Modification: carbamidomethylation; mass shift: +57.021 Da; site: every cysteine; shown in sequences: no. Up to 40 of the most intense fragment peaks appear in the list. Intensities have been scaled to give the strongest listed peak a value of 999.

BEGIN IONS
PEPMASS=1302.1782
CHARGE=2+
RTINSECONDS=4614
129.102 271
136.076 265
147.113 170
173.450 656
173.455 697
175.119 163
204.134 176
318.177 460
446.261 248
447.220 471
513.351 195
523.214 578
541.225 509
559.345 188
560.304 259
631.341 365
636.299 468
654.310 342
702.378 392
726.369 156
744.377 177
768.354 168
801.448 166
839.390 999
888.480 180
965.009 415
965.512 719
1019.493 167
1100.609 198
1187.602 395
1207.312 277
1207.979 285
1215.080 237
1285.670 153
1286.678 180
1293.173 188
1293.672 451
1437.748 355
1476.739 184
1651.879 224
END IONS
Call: [Gln->pyro-Glu]-QDVNTLNAITLHLGNGASVAAIENGK [near certain, 99%]
PTMs: cyclisation to pyroglutamate on the N-terminus
Chemical formula: C111H183N33O39
Calculated monoisotopic mass: 2602.3351 Da
Error: +2.6 ppm
Backbone bonds with an ion: 16 of 25
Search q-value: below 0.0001
Measured neutral mass: 2602.342 Da
Identified fragments: y1-H2O at 129.102 | y1 at 147.113 | y2 at 204.134 | y3 at 318.177 | y4 at 447.220 | b5-H2O at 523.214 | b5 at 541.225 | y5 at 560.304 | y6 at 631.341 | b6-H2O at 636.299 | b6 at 654.310 | y7 at 702.378 | b7 at 768.354 | y8 at 801.448 | b8 at 839.390 | y9 at 888.480 | y13 at 1187.602 | prec-H2O++ at 1293.173 | prec-NH3++ at 1293.672 | y15 at 1437.748 | y17 at 1651.879

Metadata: Organisms in this study: Sulfurospirillum multivorans and Sulfurospirillum cavolei NBRC 109482. Experimental condition: material: cells; extract: crude extract, short SDS gel cleanup. Proteins were cut into peptides with trypsin. The spectra come from Orbitrap Fusion, and fragmentation was by HCD.